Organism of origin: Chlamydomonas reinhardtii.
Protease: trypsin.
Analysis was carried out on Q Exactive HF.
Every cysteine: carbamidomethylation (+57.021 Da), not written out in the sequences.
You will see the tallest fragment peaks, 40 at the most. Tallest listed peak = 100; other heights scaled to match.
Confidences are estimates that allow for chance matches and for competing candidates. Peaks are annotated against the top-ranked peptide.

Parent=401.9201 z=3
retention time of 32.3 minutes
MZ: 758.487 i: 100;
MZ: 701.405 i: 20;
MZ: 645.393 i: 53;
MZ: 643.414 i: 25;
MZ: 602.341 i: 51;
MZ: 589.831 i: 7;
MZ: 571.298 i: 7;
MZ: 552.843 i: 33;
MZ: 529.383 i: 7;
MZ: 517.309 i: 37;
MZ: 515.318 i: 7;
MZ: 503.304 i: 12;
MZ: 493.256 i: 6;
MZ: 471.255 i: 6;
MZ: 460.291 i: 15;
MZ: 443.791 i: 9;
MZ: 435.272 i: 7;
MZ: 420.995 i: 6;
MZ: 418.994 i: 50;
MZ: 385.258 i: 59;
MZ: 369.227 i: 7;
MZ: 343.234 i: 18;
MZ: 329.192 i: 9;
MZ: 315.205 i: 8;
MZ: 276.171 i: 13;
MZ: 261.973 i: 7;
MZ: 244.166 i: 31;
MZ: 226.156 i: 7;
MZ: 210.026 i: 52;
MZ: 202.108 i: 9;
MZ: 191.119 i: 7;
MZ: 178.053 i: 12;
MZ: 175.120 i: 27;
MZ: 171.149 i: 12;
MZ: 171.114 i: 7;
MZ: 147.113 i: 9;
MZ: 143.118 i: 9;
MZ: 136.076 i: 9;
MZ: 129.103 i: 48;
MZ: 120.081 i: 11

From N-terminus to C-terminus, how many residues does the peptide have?
Residue count: 11.

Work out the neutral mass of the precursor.
Take the m/z, subtract 1.00728, multiply what remains by 3, and you get 1202.738 Da.

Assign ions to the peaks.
{"147.11": "y1", "244.17": "y2", "315.21": "y3", "645.39": "y6", "758.49": "y7", "443.79": "y8++", "552.84": "y10++", "171.11": "b2", "129.10": "y1-H2O", "226.16": "y2-H2O", "435.27": "y8-NH3++", "143.12": "a2", "343.23": "internal IKT", "460.29": "internal AFKI", "120.08": "imm. F"}

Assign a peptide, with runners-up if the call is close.
VAFKIKTTAPK (prob. 99%)

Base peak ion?
m/z 758.487 corresponds to y7, i.e. the last 7 residues (IKTTAPK), charge 1+.

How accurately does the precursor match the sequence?
The theoretical m/z is 401.9202, which gives an error of -0.2 ppm.